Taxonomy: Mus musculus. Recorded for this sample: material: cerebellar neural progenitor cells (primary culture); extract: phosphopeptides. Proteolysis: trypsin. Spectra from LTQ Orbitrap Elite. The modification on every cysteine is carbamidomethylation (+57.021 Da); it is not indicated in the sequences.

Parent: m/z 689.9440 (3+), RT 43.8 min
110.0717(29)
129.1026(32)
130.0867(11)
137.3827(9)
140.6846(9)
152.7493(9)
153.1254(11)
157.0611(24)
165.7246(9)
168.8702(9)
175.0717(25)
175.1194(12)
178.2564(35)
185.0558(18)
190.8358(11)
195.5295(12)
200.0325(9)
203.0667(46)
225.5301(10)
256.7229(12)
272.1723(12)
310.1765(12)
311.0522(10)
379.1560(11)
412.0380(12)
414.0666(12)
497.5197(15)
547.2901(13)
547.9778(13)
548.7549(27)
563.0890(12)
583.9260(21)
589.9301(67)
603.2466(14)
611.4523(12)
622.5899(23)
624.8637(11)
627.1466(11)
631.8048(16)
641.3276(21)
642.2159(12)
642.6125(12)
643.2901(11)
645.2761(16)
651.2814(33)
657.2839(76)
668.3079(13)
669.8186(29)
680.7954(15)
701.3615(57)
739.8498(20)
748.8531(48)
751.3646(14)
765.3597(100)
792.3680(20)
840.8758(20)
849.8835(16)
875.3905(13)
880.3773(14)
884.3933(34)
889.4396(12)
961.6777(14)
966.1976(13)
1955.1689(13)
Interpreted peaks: immonium H at 110.07 | y1-H2O at 129.10 | y1-NH3 at 130.09 | a2 at 175.07 | b2-H2O at 185.06 | b2 at 203.07 | y2 at 310.18 | y5-CH4SO at 547.29 | y10 2+ at 548.75 | b12-H3PO4 2+ at 603.25 | y17 3+ at 622.59 | y6-NH3 at 651.28 | prec-H3PO4 3+ at 657.28 | y6 at 668.31 | y12 2+ at 669.82 | y7-CH4SO at 701.36 | y14-H2O 2+ at 739.85 | y14 2+ at 748.85 | y7 at 765.36 | y15 2+ at 792.37 | y16-H2O 2+ at 840.88 | y16 2+ at 849.88 | y17-H3PO4 2+ at 884.39
Peptide matches:
1. SDS[Phospho]DSGTELGHHPGGPM[Oxidation]YK (0.90)
Modifications: phosphorylation on S3 and oxidation on M17
Formula: C82H123N24O35PS
Theoretical neutral mass: 2066.8041 Da
Share of listed intensity explained: 54%
Protein: Transcription factor SOX-8 (Sox8, Q04886)
Neutral mass: 2066.810 Da
Stretches of unproven order: S1-D2, G6-T7, E8-L9, G10-H12, G14-M17, Y18-K19